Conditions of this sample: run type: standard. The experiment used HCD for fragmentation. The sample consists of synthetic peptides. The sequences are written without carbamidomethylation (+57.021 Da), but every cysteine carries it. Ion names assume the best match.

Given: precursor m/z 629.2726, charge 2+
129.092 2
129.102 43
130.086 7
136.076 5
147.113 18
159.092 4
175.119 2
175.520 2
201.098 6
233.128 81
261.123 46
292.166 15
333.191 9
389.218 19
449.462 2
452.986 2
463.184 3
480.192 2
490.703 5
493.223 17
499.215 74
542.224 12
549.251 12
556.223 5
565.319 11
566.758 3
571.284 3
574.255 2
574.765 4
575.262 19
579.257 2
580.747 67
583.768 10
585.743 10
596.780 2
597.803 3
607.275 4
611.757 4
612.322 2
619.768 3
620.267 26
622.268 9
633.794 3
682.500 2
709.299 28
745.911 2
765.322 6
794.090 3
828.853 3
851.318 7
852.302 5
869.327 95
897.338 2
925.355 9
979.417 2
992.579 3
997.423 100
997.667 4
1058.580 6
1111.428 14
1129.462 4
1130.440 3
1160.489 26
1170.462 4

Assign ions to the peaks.
y1 +K: 147.113
y2 +W: 333.191
y3 +C: 493.223
y4 +E: 622.268
y5 +S: 709.299
y6 +C: 869.327
y7 +K: 997.423
y7²⁺: 499.215
y8 +Y: 1160.489
y8²⁺: 580.747
b2 +PY: 261.123
b3 +K: 389.218
b4 +C: 549.251
b6 +SE: 765.322
b7 +C: 925.355
b7²⁺: 463.184
b8 +W: 1111.428
b8²⁺: 556.223
y1-H2O: 129.102
y1-NH3: 130.086
y6-H2O: 851.318
y6-NH3: 852.302
y7-H2O: 979.417
y7-NH3²⁺: 490.703
a2: 233.128
precursor-H2O²⁺: 620.267
internal YK: 292.166
Y immonium: 136.076
W immonium: 159.092

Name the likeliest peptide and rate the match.
PYKCSECWK (99%)